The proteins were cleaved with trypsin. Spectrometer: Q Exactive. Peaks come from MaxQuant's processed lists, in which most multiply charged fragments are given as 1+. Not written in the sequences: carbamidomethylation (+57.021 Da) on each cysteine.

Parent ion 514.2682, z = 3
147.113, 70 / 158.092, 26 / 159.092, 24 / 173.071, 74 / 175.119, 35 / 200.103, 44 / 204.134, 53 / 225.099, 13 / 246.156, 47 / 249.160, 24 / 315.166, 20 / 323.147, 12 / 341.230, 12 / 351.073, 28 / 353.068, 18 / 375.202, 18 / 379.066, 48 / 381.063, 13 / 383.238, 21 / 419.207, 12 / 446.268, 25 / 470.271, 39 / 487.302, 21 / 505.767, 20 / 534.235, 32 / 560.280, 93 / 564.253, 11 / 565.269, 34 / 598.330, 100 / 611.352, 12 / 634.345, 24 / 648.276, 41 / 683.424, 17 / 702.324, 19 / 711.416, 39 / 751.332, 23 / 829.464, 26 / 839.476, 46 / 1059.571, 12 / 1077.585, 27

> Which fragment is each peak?
147.113 is y1, 204.134 is y2, 315.166 is y3-H2O, 341.230 is b3, 470.271 is b4, 565.269 is y5, 598.330 is b5, 683.424 is a6, 702.324 is y6, 711.416 is b6, 839.476 is b7, 1059.571 is b9-H2O, 1077.585 is b9

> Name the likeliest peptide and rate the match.
RAIEQIQHTMEGK
Confidence: confident, 99%